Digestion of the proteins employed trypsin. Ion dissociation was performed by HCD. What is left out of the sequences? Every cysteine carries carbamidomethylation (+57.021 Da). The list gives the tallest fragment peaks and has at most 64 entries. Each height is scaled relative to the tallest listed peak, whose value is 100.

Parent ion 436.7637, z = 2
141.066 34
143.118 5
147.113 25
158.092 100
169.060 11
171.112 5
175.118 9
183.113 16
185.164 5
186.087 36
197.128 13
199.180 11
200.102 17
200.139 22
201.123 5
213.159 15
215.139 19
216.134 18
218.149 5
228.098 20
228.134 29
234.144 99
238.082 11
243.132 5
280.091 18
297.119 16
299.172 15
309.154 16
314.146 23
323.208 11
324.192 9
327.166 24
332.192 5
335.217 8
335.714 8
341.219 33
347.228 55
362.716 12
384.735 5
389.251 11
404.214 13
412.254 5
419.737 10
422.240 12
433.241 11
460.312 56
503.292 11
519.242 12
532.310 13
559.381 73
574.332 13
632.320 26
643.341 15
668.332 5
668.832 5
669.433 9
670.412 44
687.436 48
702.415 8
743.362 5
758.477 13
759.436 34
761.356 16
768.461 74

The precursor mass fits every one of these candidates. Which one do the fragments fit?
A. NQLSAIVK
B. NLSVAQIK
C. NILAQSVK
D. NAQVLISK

Option D. Tally of matched b and y ions: 2 for A, 3 for B, 6 for C and 9 for D.

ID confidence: confident
Fragment annotation: y1 147.11, y2 234.14, y3 347.23, y4 460.31, y5 559.38, y6 687.44, y7 758.48, b2 186.09, b3 314.15, y2-H2O 216.13, y6-H2O 669.43, y6-NH3 670.41, y6-H2O 2+ 335.22, y6-NH3 2+ 335.71, b2-NH3 169.06, b3-NH3 297.12, a2 158.09, internal IS-H2O 183.11, internal VL-CO 185.16, internal AQ 200.10, internal QV-CO 200.14, internal IS 201.12, internal VL 213.16, internal QV 228.13, internal AQV 299.17, internal QVL 341.22, internal AQVL 412.25